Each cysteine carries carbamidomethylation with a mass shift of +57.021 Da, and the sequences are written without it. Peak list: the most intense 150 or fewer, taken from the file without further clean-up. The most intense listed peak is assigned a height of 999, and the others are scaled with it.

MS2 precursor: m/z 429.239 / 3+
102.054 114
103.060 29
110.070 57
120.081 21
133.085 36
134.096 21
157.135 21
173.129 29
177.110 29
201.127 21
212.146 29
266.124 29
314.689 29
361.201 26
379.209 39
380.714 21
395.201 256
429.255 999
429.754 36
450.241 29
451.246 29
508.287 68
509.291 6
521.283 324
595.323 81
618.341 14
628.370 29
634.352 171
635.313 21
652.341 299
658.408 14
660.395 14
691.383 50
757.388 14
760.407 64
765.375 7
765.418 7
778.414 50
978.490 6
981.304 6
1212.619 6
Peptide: HQIAALGSLGYR (confidence 0.99)
Modifications: none | Calculated monoisotopic mass: 1284.6939 Da | Cleavages seen: 8 of 11 | Residues the ladder does not order: H1-Q2, G10-R12
Interpreted peaks: imm H = 110.070 | b2 = 266.124 | b3-H2O = 361.201 | b3 = 379.209 | b8-H2O 2+ = 380.714 | y3 = 395.201 | b4 = 450.241 | y4 = 508.287 | y4 M+1 = 509.291 | b5 = 521.283 | y5 = 595.323 | y6-NH3 = 635.313 | y6 = 652.341 | b7 = 691.383 | b8-H2O = 760.407 | y7 = 765.418 | b8 = 778.414

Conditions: The sample was obtained from Cicer arietinum. Phenol extraction with methanolic ammonium acetate precipitation, TFE-based in-solution trypsin digestion, TiO2 phosphopeptide enrichment; LC-MS/MS on TripleTOF 6600. Enzymatic digestion was performed using trypsin. Instrument: TripleTOF 6600.